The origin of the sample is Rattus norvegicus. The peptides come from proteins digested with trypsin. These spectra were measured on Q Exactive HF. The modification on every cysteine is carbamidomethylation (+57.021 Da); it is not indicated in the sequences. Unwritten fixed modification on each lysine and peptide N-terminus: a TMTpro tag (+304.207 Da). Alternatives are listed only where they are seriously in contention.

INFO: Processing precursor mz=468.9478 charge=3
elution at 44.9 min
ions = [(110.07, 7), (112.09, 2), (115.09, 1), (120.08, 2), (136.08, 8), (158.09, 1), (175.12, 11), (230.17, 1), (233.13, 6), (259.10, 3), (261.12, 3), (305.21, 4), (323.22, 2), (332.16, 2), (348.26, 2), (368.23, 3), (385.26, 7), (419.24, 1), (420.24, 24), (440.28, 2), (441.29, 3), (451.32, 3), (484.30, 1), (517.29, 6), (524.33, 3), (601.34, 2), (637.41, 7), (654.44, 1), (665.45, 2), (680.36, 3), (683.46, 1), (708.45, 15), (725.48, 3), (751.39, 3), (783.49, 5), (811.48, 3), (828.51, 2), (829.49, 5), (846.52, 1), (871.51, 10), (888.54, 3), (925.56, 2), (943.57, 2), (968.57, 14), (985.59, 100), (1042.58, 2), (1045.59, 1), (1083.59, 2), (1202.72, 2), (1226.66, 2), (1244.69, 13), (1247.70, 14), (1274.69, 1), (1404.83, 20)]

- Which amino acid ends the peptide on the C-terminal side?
  Arginine (R).

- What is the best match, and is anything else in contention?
  DPYALRPLR
Conf.: high, 99%
Competing matches: none

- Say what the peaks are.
  - 112.09: R-NH3 immonium
- 136.08: Y immonium
- 158.09: y1-NH3
- 175.12: y1
- 233.13: internal PY-CO
- 261.12: internal PY
- 305.21: cleaved tag
- 332.16: internal PYA
- 368.23: y3-NH3
- 385.26: y3
- 420.24: b1
- 517.29: b2
- 524.33: y4-NH3
- 601.34: internal PYALR
- 637.41: y5-NH3
- 654.44: y5
- 680.36: b3
- 708.45: y6-NH3
- 725.48: y6
- 751.39: b4
- 871.51: y7-NH3
- 888.54: y7
- 968.57: y8-NH3
- 985.59: y8
- 1404.83: prec